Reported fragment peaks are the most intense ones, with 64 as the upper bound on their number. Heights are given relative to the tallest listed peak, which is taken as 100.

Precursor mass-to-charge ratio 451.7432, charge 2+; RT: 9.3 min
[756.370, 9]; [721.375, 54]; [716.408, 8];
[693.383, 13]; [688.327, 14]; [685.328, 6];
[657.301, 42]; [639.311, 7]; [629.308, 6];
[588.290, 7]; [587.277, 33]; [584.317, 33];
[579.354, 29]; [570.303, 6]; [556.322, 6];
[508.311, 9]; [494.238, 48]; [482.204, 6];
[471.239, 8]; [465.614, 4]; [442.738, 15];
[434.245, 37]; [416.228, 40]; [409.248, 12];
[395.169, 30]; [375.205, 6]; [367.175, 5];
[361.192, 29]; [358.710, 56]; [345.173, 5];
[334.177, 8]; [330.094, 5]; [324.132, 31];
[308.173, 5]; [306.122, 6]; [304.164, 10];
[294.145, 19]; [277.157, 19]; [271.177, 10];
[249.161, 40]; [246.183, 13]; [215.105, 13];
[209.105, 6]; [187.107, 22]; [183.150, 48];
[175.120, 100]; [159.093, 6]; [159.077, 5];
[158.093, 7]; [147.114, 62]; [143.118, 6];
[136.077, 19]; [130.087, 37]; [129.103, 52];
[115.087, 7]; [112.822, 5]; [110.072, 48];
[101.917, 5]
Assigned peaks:
imm H: 110.072
y1-H2O: 129.103
y1-NH3: 130.087
imm Y: 136.077
y1: 147.114
a2: 159.077
internal HA: 209.105
y2: 246.183
b3-H2O: 306.122
internal HAV: 308.173
b3: 324.132
internal AVY: 334.177
y6^2+: 358.710
a4: 367.175
b4: 395.169
y3: 409.248
y7^2+: 416.228
p-H2O^2+: 442.738
internal HAVY: 471.239
b5: 494.238
y4: 508.311
y5: 579.354
a6: 629.308
b6: 657.301
y6: 716.408
b7: 756.370
Putative IDs:
1) ADHAVYVK (99%)
Mods: none
Theoretical neutral mass: 901.4658 Da
Precursor mass error: +6.7 ppm
Cleavages seen: 7 of 7
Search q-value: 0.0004
Neutral mass: 901.472 Da

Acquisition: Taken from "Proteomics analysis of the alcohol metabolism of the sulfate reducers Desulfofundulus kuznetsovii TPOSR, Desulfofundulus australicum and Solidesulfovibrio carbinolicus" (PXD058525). Digest: trypsin. Run on Orbitrap Exploris 480, fragmented with HCD.